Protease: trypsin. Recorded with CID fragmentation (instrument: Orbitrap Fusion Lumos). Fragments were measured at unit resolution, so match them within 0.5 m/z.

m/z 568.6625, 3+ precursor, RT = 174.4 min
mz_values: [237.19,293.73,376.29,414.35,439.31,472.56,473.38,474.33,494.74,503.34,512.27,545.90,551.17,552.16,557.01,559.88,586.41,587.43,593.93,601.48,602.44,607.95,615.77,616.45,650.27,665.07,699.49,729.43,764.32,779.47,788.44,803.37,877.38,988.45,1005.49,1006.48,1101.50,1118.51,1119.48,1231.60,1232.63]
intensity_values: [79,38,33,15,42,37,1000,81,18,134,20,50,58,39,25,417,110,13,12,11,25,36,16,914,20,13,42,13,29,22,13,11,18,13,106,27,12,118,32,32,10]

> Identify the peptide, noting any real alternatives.
NM(ox)LQFNLQILPK(tmt)
Probability: 99%

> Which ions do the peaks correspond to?
237.19,y2++
293.73,y3++
376.29,y1
439.31,b7++
473.38,y2
474.33,y2 isotope
503.34,b8++ or b4
559.88,b9++
586.41,y3
587.43,y3 isotope
616.45,b10++
650.27,b5
699.49,y4
764.32,b6
877.38,b7
1005.49,b8
1006.48,b8 isotope
1118.51,b9
1119.48,b9 isotope
1231.60,b10
1232.63,b10 isotope

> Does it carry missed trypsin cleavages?
There are none.

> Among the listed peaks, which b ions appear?
b5, b6, b7, b8, b9 and b10.

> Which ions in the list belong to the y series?
y1, y2, y3 and y4.

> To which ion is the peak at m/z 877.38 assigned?
That peak, m/z 877.38, is b7: the first 7 residues (NMLQFNL), charge 1+.